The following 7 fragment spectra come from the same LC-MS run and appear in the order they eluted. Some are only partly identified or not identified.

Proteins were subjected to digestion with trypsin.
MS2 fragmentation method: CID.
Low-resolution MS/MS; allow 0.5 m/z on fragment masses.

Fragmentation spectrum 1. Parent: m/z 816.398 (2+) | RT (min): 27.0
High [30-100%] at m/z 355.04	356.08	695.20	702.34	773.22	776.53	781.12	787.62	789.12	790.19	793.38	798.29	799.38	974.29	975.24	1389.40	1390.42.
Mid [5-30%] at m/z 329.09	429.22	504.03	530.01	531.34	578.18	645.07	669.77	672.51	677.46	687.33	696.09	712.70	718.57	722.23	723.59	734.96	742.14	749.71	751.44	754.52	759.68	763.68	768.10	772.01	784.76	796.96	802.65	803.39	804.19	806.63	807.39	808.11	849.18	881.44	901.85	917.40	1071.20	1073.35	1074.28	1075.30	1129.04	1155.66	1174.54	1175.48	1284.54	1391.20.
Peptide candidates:
- IQSQTVGQGSDAHFR via the M+1 peak (highly likely)
Modified residues: none
Fragment ions:
530.01 → y_4
645.07 → y_5 +D
789.12 → y_7 +GS
917.40 → y_8 +Q
974.29 → y_9 +G
1073.35 → y_10 +V
1174.54 → y_11 +T
1389.40 → y_13 +SQ
695.20 → y_13(2+)
329.09 → b_3 +IQS
806.63 → precursor-H2O(2+)
975.24 → y_9 iso1
1074.28 → y_10 iso1
1175.48 → y_11 iso1
1390.42 → y_13 iso1

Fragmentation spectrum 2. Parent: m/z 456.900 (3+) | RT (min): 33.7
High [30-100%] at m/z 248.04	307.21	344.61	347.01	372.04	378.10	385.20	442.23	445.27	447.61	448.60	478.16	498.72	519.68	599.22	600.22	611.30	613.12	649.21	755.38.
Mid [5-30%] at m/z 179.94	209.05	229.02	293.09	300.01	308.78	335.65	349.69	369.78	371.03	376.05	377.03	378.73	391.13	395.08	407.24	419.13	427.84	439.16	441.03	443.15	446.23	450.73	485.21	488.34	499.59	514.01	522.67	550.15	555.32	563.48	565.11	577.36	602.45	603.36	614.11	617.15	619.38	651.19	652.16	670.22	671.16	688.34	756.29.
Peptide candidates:
- AHSSMVGVNLPQK via the M+1 peak (highly likely)
Modified residues: none
Fragment ions:
372.04 → y_3 +PQK
485.21 → y_4 +L
599.22 → y_5 +N
349.69 → y_6(2+) +V
755.38 → y_7 +G
378.10 → y_7(2+)
427.84 → y_8(2+) +V
649.21 → y_12(2+)
209.05 → b_2 +AH
514.01 → b_5 +SSM
613.12 → b_6 +V
307.21 → b_6(2+)
670.22 → b_7 +G
335.65 → b_7(2+)
385.20 → b_8(2+) +V
442.23 → b_9(2+) +N
498.72 → b_10(2+) +L
611.30 → b_12(2+) +PQ
450.73 → precursor-H2O(3+)
600.22 → y_5 iso1
614.11 → b_6 iso1
756.29 → y_7 iso1

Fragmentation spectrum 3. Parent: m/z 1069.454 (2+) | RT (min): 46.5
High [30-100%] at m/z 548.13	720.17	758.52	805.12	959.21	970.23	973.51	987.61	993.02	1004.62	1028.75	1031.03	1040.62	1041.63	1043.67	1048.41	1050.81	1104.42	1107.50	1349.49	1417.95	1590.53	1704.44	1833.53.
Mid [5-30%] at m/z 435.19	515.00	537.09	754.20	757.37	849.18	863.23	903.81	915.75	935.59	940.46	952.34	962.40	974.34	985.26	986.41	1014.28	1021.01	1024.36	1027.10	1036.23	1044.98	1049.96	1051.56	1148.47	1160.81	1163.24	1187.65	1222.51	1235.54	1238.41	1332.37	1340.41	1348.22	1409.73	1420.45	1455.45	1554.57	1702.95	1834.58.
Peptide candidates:
- SEQDQAENEGEDSAVLMER via the M+1 peak (less likely)
Fragment ions:
435.19 → y_3 +MER
548.13 → y_4 +L
805.12 → y_7 +SAV
1235.54 → y_11
1349.49 → y_12 +N
1031.03 → b_9
1332.37 → b_12 +GED
1833.53 → b_17
1014.28 → b_9-NH3
1834.58 → b_17 iso1

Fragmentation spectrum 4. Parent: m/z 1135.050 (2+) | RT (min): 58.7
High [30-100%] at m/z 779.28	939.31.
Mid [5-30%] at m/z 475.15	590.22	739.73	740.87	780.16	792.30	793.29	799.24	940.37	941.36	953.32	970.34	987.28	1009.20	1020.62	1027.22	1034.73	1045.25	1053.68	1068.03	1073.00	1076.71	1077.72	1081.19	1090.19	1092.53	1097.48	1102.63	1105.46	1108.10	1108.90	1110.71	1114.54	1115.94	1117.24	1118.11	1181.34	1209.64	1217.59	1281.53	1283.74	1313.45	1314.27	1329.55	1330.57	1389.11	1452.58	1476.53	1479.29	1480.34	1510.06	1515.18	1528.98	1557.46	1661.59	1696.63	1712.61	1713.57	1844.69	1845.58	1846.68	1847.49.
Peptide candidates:
- IVNDNPYGNGTAIFTTN(deam)GATAR via the M+1 peak (more likely than not)
Fragment ions:
475.15 → y_5
590.22 → y_6 +N(deam)
792.30 → y_8 +TT
939.31 → y_9 +F
1281.53 → y_13
1452.58 → y_15 +GN
1712.61 → y_17 +PY
987.28 → b_9
1329.55 → b_13
1476.53 → b_14 +F
1105.46 → y_11-H2O
799.24 → b_7-NH3
970.34 → b_9-NH3
1027.22 → b_10-NH3
1661.59 → b_16-NH3
793.29 → y_8 iso1
940.37 → y_9 iso1
1330.57 → b_13 iso1

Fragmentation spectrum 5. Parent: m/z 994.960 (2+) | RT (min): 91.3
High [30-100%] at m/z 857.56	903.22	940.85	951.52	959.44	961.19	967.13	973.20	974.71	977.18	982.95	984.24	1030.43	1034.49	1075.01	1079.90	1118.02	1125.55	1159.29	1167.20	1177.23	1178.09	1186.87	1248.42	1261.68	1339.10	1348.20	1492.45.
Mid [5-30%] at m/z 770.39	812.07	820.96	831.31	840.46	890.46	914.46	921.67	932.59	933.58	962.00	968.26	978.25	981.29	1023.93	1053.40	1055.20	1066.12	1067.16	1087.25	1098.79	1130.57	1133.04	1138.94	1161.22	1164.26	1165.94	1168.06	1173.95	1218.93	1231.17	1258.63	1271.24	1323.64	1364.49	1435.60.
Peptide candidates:
- YFVSEGFELFCAQSFSK (about even)
Fragment ions:
770.39 → y_7
1030.43 → y_9 +LF
1159.29 → y_10 +E
1492.45 → y_13 +EGF
959.44 → b_8

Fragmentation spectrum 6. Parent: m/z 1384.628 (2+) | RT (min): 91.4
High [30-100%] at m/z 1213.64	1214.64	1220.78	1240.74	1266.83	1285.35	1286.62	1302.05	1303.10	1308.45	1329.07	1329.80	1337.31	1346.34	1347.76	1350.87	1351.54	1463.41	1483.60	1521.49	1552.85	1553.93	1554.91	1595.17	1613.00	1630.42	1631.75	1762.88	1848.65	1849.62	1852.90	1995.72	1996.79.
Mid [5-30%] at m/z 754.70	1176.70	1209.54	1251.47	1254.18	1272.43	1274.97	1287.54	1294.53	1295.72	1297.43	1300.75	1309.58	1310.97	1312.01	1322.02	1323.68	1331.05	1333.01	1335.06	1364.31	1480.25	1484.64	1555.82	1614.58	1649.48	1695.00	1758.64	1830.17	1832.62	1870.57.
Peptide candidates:
- AGAEGSSNVFSMFDQTQIQEFKEAF (more likely than not)
Fragment ions:
1483.60 → y_12
1630.42 → y_13 +F
1848.65 → y_15 +SM
1995.72 → y_16 +F
1220.78 → y_21(2+)
1285.35 → b_13
1870.57 → b_18
1302.05 → b_24(2+)
1484.64 → y_12 iso1
1849.62 → y_15 iso1
1996.79 → y_16 iso1

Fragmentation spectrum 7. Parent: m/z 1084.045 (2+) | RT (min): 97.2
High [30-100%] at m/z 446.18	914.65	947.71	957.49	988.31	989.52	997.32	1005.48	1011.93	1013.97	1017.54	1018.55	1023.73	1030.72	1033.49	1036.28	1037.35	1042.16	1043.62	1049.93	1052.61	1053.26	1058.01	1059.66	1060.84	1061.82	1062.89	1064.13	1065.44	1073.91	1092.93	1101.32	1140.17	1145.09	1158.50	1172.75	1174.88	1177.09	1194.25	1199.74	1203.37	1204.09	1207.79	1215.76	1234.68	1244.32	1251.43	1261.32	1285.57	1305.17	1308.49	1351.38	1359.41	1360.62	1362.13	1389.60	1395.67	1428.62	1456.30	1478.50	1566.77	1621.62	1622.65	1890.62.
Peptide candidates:
- GFIQ(deam)VYVDQVDEDIVAVTR (less likely)
Fragment ions:
446.18 → y_4
1017.54 → y_9
1244.32 → y_11 +QV
1359.41 → y_12 +D
1621.62 → y_14 +YV